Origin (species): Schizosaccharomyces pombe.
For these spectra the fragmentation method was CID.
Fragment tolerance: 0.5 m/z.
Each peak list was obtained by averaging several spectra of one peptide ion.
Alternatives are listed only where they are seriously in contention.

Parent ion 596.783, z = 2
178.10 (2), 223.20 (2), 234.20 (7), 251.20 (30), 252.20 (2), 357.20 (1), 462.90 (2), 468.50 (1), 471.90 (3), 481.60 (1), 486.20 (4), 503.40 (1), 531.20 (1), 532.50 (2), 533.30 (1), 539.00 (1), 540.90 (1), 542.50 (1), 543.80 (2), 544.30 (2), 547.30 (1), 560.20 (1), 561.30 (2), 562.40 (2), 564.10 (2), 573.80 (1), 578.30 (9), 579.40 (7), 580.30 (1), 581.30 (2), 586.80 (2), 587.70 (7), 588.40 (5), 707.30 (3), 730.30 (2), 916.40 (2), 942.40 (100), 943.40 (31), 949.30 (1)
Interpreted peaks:
- y4, 486.20
- y6, 730.30
- y8, 942.40
- y8++, 471.90
- b2, 251.20
- b6, 707.30
- b2-NH3, 234.20
- a2, 223.20
- p-H2O++, 587.70
- y8 iso1, 943.40
Assignment: LHPDEDQNPK
Reliability: high, 90%
Modified residues: none; Molecular formula: C50H77N15O19; Theoretical neutral mass: 1191.5520 Da; Share of listed intensity explained: 75%; Backbone bonds with an ion: 3 of 9